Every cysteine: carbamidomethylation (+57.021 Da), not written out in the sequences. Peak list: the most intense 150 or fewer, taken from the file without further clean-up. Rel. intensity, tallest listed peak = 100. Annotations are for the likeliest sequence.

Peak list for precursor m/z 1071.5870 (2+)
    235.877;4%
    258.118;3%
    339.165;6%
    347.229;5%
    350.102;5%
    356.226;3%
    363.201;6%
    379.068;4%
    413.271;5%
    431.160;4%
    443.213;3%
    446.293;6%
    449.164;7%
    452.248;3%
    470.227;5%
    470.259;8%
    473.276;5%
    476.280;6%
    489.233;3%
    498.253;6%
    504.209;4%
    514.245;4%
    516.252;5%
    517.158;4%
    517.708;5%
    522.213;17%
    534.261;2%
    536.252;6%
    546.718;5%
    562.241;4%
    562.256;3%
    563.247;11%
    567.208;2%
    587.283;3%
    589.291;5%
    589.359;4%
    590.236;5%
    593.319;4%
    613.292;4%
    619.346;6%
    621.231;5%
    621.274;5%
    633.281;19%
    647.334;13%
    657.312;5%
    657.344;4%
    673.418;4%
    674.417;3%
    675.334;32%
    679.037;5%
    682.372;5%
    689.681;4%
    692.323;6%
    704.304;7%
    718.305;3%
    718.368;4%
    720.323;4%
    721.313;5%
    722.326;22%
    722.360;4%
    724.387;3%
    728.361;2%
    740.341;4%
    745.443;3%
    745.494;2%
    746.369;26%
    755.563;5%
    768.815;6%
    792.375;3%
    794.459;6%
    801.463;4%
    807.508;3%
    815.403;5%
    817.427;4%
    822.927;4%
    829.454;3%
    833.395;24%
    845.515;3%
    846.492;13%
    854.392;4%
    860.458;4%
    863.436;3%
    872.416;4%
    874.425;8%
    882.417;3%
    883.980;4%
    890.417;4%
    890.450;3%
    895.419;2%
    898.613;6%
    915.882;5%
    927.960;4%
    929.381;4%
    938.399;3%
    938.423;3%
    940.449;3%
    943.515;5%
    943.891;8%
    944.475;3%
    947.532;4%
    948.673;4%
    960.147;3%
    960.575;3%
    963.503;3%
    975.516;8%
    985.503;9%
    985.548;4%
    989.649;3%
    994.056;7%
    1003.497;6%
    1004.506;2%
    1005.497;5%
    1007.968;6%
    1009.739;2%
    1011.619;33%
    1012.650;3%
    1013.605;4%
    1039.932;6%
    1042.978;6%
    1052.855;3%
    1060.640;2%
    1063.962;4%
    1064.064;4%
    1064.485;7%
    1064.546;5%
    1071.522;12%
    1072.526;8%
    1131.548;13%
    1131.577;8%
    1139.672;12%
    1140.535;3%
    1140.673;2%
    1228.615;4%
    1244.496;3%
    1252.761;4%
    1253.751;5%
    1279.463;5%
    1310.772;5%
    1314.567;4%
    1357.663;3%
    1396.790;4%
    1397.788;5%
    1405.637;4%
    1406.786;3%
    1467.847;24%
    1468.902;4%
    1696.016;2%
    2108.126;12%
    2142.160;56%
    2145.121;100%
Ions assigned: 413.27 is internal LSVL, 431.16 is b4-H2O, 446.29 is y4, 449.16 is b4, 498.25 is b5-CH4SO, 562.26 is b5, 647.33 is a6, 657.31 is b6-H2O, 673.42 is y6, 674.42 is y6 isotope, 675.33 is b6, 682.37 is b7-CH4SO, 728.36 is b7-H2O, 746.37 is b7, 801.46 is y7, 815.40 is b8-H2O, 833.40 is b8, 872.42 is b9-H2O, 890.42 is b9, 975.52 is a10, 985.50 is b10-H2O, 1003.50 is b10, 1004.51 is b10 isotope, 1011.62 is y9, 1131.58 is b11, 1139.67 is y10, 1140.67 is y10 isotope, 1228.62 is b12, 1252.76 is y11, 1396.79 is y13, 1397.79 is y13 isotope, 1467.85 is y14, 2142.16 is precursor
Candidate: M[Oxidation]VSDLIASGIQPLQNLSVLK (confidence 99%)
Modified residues: oxidation on M1; Formula: C94H164N24O30S; Matched intensity: 33%; Bond coverage: 12 of 19; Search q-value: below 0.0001; Protein: Maleylacetoacetate isomerase (GSTZ1, A0AAA9TXU3); Protein positions: 220-239; Protein's organism: Bos taurus; Order not fixed by the main ion series: M1-D4, N15-L16, S17-K20

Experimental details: Derived from Bos taurus. Experimental condition: strain: Holstein (donor dams); material: pooled embryos; setting: developed in vivo; time: blastocyst. Enzyme: trypsin. Acquisition was done on timsTOF Pro.